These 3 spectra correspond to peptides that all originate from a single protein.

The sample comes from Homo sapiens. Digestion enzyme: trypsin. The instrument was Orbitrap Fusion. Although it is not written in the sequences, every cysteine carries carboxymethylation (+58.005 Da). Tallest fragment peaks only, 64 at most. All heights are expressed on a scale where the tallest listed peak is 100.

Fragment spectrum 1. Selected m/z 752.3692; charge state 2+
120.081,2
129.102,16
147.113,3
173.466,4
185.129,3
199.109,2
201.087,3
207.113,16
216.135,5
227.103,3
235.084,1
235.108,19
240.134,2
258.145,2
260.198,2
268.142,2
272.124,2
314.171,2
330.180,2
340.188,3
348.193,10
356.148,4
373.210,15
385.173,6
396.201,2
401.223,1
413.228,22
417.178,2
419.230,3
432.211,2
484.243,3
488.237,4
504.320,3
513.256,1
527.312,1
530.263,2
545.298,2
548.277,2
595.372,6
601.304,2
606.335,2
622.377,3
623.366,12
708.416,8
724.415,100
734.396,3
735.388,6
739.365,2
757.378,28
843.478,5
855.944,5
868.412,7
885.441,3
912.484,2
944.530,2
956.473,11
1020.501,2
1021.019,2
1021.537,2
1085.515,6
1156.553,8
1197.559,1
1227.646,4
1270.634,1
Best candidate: SFLAEAQPTADPEK
Posterior probability: 0.99
Peak assignments:
147.113  y1
373.210  y3
488.237  y4
757.378  y7
885.441  y8
956.473  y9
1085.515  y10
1156.553  y11
235.108  b2
348.193  b3
419.230  b4
548.277  b5
129.102  y1-H2O
258.145  y2-H2O
739.365  y7-H2O
868.412  y8-NH3
330.180  b3-H2O
401.223  b4-H2O
530.263  b5-H2O
601.304  b6-H2O
207.113  a2
272.124  internal-AEA
314.171  internal-LAE
385.173  internal-PTAD
120.081  immonium F

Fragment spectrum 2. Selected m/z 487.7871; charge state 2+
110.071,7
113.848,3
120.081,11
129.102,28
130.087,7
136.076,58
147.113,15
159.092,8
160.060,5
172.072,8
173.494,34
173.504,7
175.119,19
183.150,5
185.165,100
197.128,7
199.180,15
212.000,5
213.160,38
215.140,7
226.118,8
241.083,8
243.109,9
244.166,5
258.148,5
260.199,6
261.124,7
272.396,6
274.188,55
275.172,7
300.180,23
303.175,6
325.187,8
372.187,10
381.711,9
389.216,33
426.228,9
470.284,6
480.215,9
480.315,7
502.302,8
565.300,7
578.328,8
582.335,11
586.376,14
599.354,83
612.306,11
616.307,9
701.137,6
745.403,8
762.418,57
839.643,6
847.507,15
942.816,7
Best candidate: VIYPINQK
Posterior probability: 0.99
Peak assignments:
147.113  y1
275.172  y2
389.216  y3
502.302  y4
599.354  y5
300.180  y5^2
762.418  y6
381.711  y6^2
213.160  b2
129.102  y1-H2O
130.087  y1-NH3
258.148  y2-NH3
372.187  y3-NH3
582.335  y5-NH3
745.403  y6-NH3
185.165  a2
243.109  internal-NQ
261.124  internal-YP
325.187  internal-PIN
136.076  immonium Y

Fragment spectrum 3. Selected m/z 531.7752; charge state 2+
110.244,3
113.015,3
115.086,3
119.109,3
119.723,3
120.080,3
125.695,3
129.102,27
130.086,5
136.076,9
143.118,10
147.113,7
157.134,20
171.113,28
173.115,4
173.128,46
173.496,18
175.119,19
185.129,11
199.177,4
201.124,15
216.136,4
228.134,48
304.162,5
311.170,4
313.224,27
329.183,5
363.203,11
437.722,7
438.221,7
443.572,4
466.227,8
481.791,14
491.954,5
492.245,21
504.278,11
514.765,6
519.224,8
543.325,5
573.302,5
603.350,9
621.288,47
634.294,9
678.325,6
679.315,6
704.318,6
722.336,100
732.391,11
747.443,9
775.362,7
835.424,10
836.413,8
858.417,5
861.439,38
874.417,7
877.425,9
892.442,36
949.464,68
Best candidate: LGGLTEESTR
Posterior probability: 0.99
Peak assignments:
175.119  y1
363.203  y3
492.245  y4
621.288  y5
722.336  y6
835.424  y7
892.442  y8
949.464  y9
171.113  b2
228.134  b3
704.318  y6-H2O
874.417  y8-H2O
437.722  y8-H2O^2
466.227  y9-H2O^2
143.118  a2
329.183  internal-GGLT
438.221  y8-H2O^2 13C
Probable co-eluting peptide: TVEEVTVER (2+), giving b2 201.124, y2 304.162, y4 504.278, y5 603.350, y6 732.391, y7 861.439

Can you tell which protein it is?
EvC complex member EVC (EVC, P57679).

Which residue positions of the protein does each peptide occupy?
VIYPINQK (119-126), SFLAEAQPTADPEK (472-485), LGGLTEESTR (623-632).

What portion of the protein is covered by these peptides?
A total of 32 of 992 residues (3%).